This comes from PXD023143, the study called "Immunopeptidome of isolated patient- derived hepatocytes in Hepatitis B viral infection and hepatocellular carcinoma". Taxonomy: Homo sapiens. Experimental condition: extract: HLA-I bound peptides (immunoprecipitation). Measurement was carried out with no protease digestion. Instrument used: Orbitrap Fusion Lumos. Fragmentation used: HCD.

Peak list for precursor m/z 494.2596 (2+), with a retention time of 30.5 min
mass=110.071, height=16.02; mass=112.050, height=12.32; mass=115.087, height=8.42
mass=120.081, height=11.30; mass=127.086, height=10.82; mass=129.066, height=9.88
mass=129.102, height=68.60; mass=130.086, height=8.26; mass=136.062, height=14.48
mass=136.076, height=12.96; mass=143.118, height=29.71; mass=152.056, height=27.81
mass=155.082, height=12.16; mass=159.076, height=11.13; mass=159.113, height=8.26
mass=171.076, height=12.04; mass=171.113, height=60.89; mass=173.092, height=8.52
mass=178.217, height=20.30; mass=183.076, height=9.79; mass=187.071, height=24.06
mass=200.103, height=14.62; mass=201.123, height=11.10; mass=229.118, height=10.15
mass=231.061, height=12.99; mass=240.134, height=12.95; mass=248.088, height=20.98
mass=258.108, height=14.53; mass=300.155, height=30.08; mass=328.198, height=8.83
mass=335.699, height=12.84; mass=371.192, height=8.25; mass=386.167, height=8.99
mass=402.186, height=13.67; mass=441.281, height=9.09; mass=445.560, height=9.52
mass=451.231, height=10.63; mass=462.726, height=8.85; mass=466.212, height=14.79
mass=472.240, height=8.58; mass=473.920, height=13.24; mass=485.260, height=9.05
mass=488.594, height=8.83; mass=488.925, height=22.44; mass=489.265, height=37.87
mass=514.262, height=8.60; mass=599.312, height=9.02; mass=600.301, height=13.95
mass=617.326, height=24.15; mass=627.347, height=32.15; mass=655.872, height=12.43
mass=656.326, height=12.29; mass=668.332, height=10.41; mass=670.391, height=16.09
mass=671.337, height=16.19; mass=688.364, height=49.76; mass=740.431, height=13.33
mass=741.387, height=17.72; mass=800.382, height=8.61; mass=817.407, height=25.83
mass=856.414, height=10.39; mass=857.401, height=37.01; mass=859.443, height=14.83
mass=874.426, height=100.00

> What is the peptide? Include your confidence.
* LGEAQKLND | high

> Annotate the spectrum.
874.426 y8
171.113 b2
688.364 y6
489.265 y4
857.401 y8-NH3
627.347 b6
300.155 b3
143.118 a2
817.407 y7
617.326 y5
187.071 internal GE
248.088 y2
671.337 y6-NH3
200.103 internal AQ
258.108 internal GEA
600.301 y5-NH3
740.431 b7
231.061 y2-NH3
159.076 internal GE-CO
856.414 y8-H2O
441.281 internal AQKL
599.312 y5-H2O
386.167 internal GEAQ
328.198 internal AQK
800.382 y7-NH3
472.240 y4-NH3
371.192 b4

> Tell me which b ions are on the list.
b2, b3, b4, b6 and b7.

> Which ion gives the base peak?
m/z 874.426 is due to y8, that is, the last 8 residues (GEAQKLND), charge 1+.